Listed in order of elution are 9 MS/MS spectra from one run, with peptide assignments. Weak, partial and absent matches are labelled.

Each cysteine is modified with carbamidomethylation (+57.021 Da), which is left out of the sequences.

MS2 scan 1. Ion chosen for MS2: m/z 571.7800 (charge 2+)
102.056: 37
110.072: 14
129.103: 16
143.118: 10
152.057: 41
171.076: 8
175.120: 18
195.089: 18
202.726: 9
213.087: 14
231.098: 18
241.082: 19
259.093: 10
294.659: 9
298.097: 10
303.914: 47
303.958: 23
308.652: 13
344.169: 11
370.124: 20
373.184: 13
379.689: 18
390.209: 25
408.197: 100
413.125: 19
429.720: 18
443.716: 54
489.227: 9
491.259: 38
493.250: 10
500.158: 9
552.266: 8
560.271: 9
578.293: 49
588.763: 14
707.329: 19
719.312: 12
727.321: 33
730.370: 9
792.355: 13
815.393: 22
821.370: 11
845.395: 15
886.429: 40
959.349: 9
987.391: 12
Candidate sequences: no peptide assigned

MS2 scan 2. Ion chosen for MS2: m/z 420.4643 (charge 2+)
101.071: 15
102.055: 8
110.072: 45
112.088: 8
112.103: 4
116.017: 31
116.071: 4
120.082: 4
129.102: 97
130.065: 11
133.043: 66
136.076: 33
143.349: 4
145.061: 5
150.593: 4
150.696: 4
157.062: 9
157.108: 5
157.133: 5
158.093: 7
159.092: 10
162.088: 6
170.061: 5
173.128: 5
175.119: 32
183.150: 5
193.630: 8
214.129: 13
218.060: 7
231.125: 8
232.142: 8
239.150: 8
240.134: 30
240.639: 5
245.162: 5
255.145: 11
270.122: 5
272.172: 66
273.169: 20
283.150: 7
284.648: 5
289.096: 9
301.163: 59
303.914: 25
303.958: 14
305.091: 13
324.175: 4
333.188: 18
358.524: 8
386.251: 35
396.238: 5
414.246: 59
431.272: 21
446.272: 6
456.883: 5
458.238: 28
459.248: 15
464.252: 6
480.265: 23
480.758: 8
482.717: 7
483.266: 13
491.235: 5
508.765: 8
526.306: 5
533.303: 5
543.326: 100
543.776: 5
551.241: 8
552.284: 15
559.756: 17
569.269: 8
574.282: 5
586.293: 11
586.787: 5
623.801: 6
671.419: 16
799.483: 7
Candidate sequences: none found

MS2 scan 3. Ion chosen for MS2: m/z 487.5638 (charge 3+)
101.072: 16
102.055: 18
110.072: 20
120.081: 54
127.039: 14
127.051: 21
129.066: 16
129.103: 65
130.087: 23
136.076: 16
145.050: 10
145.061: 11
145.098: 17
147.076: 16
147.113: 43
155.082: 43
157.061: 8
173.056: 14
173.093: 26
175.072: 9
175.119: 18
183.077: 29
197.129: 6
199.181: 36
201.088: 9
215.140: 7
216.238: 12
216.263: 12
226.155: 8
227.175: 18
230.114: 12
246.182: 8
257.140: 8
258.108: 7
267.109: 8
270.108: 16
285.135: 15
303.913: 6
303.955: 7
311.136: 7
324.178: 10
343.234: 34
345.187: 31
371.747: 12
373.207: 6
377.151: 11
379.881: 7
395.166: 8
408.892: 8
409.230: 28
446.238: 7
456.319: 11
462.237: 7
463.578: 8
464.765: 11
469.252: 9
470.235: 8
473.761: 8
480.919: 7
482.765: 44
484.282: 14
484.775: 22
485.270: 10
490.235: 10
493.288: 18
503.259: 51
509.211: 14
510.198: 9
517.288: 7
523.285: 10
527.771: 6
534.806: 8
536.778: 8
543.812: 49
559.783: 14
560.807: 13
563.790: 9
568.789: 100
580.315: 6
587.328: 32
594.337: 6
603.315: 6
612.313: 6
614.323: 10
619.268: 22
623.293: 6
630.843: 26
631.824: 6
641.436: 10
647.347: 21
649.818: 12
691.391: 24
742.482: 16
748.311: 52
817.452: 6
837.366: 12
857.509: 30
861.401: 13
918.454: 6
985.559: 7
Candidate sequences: no peptide assigned

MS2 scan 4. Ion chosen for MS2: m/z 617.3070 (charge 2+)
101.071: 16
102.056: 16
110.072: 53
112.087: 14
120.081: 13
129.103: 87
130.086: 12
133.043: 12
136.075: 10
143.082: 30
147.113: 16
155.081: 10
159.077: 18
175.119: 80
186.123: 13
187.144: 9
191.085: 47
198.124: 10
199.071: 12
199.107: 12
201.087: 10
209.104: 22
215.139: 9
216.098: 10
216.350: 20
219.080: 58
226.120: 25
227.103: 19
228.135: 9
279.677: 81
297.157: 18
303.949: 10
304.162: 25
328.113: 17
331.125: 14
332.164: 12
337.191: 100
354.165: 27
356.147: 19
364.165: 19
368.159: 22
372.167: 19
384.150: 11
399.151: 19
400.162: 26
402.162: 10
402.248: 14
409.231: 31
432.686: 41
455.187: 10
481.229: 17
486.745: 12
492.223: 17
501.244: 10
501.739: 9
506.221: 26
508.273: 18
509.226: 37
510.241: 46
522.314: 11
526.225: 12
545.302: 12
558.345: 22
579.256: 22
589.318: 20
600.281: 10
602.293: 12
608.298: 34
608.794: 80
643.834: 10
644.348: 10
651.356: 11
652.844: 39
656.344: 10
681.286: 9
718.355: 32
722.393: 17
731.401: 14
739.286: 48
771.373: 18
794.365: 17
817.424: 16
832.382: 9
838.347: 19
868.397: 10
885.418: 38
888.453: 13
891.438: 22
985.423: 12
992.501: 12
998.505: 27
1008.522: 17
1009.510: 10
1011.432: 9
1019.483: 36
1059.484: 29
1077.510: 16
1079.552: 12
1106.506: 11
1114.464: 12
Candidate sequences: unassigned

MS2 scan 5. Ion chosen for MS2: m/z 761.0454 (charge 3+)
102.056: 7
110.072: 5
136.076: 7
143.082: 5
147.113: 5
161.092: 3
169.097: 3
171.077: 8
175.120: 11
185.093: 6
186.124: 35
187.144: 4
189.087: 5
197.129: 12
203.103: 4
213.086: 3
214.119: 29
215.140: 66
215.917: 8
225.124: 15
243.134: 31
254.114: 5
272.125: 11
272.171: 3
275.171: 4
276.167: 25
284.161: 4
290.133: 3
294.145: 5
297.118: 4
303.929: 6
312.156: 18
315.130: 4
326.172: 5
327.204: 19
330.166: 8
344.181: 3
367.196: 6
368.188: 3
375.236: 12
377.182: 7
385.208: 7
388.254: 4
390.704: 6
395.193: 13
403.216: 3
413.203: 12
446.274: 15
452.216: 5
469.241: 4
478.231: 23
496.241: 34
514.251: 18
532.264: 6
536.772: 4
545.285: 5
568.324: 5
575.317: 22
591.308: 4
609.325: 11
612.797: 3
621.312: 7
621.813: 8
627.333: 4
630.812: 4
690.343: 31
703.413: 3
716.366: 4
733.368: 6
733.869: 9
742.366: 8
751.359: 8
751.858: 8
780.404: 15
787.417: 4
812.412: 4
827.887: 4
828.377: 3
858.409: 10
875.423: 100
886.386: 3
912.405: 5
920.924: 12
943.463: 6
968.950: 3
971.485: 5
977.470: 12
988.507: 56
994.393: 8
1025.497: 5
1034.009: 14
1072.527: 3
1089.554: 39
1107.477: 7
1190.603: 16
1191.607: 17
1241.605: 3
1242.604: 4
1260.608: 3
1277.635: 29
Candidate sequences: unknown

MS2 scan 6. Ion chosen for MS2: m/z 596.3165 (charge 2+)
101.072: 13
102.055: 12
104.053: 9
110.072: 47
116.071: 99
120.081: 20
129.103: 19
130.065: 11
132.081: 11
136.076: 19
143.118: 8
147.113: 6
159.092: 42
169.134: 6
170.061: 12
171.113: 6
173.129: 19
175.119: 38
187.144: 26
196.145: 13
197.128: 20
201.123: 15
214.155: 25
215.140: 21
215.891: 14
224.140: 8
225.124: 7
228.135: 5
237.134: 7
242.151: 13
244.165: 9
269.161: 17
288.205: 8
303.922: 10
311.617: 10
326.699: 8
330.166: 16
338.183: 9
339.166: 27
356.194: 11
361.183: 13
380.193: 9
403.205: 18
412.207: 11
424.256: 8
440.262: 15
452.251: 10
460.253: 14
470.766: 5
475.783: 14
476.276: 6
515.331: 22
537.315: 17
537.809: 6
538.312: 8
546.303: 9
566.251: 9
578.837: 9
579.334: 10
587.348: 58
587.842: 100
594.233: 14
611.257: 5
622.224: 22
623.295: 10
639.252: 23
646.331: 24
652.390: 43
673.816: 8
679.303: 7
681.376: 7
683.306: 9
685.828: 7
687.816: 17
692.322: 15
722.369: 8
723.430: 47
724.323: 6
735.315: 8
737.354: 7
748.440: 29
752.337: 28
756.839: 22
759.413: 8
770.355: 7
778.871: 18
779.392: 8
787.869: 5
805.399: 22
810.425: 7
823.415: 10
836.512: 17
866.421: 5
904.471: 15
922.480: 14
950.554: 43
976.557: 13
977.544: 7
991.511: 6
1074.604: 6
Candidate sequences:
* TVSEWLESIK (confidence 0.35)
* something else (confidence 0.65)
Peak annotations:
102.06 → Imm-E
129.10 → y1-H2O
147.11 → y1
159.09 → Imm-W
173.13 → a2
201.12 → b2
476.28 → y4
904.47 → y7
991.51 → y8
Apparently also in the isolation window: EIHQFNRDVEDEILWVGER (4+), giving y1 175.12, y3 361.18, b3 380.19, y4 460.25, y5 646.33, y6 759.41

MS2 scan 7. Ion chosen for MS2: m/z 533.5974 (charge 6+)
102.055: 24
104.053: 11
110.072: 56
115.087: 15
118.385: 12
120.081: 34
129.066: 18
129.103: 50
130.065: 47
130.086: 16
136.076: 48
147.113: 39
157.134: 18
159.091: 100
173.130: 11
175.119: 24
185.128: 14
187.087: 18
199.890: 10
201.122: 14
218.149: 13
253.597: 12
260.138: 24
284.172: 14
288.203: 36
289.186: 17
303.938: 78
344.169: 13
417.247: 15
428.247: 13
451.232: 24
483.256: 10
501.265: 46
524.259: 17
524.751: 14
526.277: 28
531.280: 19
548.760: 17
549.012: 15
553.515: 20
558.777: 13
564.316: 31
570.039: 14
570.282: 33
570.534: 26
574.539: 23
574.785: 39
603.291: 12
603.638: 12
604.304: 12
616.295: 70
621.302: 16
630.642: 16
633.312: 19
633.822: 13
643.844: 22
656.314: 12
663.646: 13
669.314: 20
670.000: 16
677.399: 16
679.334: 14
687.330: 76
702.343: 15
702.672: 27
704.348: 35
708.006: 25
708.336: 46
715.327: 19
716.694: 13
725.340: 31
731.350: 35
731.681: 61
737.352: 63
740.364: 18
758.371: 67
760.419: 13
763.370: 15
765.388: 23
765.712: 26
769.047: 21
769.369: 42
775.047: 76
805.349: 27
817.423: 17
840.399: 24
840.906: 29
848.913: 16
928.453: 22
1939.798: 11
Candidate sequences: unassigned

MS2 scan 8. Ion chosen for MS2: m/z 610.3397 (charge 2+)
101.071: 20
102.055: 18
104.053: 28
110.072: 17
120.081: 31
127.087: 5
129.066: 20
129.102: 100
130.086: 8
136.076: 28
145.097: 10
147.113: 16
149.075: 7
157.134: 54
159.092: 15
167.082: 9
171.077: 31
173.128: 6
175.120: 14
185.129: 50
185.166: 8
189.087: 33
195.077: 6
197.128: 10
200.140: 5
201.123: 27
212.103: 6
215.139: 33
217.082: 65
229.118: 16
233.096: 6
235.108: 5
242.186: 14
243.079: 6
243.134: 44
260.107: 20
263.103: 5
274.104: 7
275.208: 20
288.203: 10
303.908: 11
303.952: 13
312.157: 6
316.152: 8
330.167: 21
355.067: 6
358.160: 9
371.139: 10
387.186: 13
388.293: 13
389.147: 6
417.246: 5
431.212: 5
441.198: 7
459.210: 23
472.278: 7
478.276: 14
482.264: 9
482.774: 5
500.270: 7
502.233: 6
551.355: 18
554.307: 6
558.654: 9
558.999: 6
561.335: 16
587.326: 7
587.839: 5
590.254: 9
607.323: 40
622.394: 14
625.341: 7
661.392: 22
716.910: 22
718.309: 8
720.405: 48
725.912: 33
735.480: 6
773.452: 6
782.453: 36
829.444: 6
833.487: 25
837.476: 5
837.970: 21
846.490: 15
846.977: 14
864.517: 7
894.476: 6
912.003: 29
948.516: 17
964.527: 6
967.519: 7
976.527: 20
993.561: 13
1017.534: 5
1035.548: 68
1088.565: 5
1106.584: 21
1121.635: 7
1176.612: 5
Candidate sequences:
* EKEILFTPSR (confidence 0.40)
* something else (confidence 0.60)
Peak annotations:
102.06 → a1
120.08 → Imm-F
175.12 → y1
387.19 → b3
417.25 → y7++
472.28 → a4
482.26 → b4-H2O
500.27 → b4
607.32 → y5
720.41 → y6
833.49 → y7

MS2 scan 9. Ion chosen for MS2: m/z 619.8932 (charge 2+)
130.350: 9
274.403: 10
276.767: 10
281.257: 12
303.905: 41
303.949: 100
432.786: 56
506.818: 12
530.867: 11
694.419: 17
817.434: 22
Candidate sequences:
* KLPGLGQRTLR (confidence 0.30)
* something else (confidence 0.70)
Peak annotations:
694.42 → b7

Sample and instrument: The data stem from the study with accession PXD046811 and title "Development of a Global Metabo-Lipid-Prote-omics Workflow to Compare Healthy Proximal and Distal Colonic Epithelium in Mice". Sample: Mus musculus. Conditions of this sample: genotype: wild type; health: healthy. The proteins had been digested by trypsin. The instrument in this experiment was Q Exactive HF-X; ions were fragmented by HCD.